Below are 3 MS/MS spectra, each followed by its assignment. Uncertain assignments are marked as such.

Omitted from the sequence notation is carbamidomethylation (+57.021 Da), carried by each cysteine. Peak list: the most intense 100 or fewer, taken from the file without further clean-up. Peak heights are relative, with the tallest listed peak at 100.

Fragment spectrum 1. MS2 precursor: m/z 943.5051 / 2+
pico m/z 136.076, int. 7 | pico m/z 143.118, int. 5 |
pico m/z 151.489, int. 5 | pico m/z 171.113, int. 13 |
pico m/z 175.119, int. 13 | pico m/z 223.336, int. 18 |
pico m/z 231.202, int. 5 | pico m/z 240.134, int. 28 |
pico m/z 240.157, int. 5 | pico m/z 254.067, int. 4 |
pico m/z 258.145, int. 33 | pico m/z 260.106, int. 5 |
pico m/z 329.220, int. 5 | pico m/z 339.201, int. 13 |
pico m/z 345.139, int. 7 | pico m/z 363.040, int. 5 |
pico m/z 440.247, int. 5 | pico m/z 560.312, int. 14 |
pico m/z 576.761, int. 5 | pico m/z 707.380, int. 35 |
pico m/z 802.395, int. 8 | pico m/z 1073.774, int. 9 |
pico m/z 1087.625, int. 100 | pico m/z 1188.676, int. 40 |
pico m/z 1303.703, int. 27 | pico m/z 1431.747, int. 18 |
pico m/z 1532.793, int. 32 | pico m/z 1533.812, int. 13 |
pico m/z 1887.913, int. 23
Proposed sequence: not identified
Observed mass: 1884.996 Da

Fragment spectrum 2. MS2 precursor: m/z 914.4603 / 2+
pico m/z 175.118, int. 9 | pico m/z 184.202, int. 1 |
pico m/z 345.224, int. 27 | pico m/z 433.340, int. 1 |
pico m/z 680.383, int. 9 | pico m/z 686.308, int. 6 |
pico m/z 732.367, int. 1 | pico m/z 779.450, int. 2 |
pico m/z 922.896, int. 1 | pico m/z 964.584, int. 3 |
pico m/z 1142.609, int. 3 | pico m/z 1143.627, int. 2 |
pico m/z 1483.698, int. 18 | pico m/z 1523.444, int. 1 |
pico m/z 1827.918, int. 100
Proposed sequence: LERDGDENNLVIDGIR
Confidence: 0.60
Observed mass: 1826.906 Da
Identified fragments: 175.118 -> y1 +R, 345.224 -> y3 +GI, 1142.609 -> y10, 686.308 -> b6, 1483.698 -> b13, 1827.918 -> precursor

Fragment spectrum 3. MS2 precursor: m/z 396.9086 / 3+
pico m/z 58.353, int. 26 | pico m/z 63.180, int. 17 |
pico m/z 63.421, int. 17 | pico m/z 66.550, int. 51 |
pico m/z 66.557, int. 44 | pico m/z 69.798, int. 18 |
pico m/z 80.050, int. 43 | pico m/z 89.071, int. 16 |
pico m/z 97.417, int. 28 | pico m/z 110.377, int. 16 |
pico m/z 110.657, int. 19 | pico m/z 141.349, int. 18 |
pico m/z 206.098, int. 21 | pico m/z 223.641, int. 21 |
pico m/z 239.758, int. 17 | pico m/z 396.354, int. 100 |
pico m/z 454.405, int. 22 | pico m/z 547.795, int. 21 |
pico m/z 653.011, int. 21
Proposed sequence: not identified
Observed mass: 1187.704 Da

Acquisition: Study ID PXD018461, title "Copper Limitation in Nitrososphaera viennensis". The specimen is from Nitrososphaera viennensis EN76. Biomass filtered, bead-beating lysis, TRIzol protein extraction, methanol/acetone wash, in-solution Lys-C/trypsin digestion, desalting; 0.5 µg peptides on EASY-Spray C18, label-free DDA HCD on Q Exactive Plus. The peptides come from proteins digested with trypsin. Acquisition was done on Q Exactive Plus. Processing: isotope clusters collapsed and converted to charge 1; other peaks left as measured.